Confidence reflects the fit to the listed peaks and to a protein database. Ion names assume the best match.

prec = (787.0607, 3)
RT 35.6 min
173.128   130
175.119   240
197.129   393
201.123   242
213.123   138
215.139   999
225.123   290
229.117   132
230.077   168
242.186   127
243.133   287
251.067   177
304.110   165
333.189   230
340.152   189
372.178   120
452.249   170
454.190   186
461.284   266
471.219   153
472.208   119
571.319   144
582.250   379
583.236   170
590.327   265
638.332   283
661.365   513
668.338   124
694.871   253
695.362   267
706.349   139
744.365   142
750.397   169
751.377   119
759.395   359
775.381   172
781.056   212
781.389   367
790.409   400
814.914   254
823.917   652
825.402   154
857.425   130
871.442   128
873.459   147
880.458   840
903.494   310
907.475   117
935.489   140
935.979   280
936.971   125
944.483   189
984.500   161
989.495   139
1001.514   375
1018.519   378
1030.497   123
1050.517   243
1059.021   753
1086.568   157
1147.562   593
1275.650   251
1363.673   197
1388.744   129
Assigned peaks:
mz,ion
175.119,y1 +R
333.189,y3 +SA
461.284,y4 +K
590.327,y5 +E
661.365,y6 +A
790.409,y7 +E
903.494,y8 +L
452.249,y8²⁺
1018.519,y9 +D
1147.562,y10 +E
1275.650,y11 +K
638.332,y11²⁺
1388.744,y12 +L
694.871,y12²⁺
759.395,y13²⁺ +E
823.917,y14²⁺ +E
880.458,y15²⁺ +L
944.483,y16²⁺ +Q
1001.514,y17²⁺ +N
1059.021,y18²⁺ +D
706.349,y18³⁺
243.133,b2 +EL
472.208,b4 +DN
750.397,y13-H2O²⁺
814.914,y14-H2O²⁺
871.442,y15-H2O²⁺
935.489,y16-H2O²⁺
935.979,y16-NH3²⁺
1050.517,y18-NH3²⁺
225.123,b2-H2O
340.152,b3-H2O
454.190,b4-H2O
582.250,b5-H2O
583.236,b5-NH3
215.139,a2
781.056,precursor-H2O³⁺
781.389,precursor-NH3³⁺
201.123,internal LD-CO
229.117,internal LD
230.077,internal DN
242.186,internal LK
372.178,internal LEE
471.219,internal LDNQ
Putative IDs:
* ELDNQLEELKEDLEAEKSAR | almost certain
Chemical formula: C98H163N27O40
Precursor mass error: +2.2 ppm
Matched intensity: 79%
Backbone bonds with an ion: 17 of 19
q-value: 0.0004
Measured neutral mass: 2358.160 Da
Residues whose order the peaks leave open: E1-L2, S18-A19

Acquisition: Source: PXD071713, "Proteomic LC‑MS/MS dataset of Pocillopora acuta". The sample was sourced from Pocillopora acuta. The study asks which coral proteins change at the onset of metamorphosis, from swimming planula to the metamorphosis-committed settler (stage 4). Pools of larvae from distinct brooding Pocillopora acuta parent colonies were sampled at both stages to consider maternal carry-over effects. Sample details: material: whole larvae (pool of 10); time: planula larva. The enzyme used for digestion was trypsin. MS/MS on Q Exactive HF, fragmentation by HCD.